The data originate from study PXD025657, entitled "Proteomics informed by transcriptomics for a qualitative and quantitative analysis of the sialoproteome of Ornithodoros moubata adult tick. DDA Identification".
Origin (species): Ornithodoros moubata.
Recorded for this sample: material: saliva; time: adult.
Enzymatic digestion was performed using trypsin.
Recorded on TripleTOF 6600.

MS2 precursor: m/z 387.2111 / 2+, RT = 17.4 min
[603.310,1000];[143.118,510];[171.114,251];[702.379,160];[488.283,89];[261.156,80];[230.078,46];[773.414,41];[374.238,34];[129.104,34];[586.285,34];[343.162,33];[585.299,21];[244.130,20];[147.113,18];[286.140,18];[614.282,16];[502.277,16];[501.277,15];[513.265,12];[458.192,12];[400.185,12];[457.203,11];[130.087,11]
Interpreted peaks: 129.104: y1-H2O; 130.087: y1-NH3; 143.118: a2; 147.113: y1; 171.114: b2; 230.078: internal-DN; 244.130: y2-NH3; 261.156: y2; 286.140: b3; 343.162: internal-DNI; 374.238: y3; 400.185: b4; 457.203: internal-DNIN; 488.283: y4; 513.265: b5; 585.299: y5-H2O; 586.285: y5-NH3; 603.310: y5; 702.379: y6; 773.414: prec
Likeliest peptide: AVDNINK, 0.99
Modifications: none | Formula: C32H56N10O12 | Calculated monoisotopic mass: 772.4079 Da | Precursor mass error: -0.3 ppm | Explained intensity: 98% | Bonds covered: 6 of 6 | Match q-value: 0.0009 | Neutral mass: 772.408 Da | Order not fixed by the main ion series: none